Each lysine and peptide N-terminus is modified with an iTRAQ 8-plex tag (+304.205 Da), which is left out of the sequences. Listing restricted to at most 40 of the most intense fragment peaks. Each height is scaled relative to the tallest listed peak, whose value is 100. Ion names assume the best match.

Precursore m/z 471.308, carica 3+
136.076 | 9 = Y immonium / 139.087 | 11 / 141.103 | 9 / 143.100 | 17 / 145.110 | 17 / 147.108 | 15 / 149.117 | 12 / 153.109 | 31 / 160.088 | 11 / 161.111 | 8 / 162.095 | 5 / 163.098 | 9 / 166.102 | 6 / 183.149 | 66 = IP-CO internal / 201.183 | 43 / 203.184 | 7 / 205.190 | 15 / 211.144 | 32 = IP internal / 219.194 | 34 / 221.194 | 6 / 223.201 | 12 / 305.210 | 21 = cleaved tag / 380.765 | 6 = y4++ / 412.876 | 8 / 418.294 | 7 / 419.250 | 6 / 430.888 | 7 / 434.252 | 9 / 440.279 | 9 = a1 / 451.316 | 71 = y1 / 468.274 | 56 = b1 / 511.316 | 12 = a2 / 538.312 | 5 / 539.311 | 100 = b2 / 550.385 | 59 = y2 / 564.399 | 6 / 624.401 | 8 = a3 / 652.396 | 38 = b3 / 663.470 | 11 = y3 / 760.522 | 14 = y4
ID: YAIPIVK
Probability: 0.99
Modified residues: only the fixed ones
Monoisotopic mass: 1410.9060 Da
Explained intensity: 62%
Backbone bonds with an ion: 6 of 6
Source protein: RNA helicase (A0A3Q1FEH9)
Organism: Acanthochromis polyacanthus
Observed mass: 1410.902 Da
Residues whose order the peaks leave open: none

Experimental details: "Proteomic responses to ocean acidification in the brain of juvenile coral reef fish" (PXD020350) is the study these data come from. The sample analysed here came from Acanthochromis polyacanthus. The sample: material: whole brain; time: juvenile, 5 weeks old; extract: protein, tryptic peptides, SCX fractionated; mixed channels: control and elevated CO2 (short-term, long-term, inter-generational) for sensitive and tolerant parental phenotypes. The digesting enzyme was trypsin. The instrument was Q Exactive HF.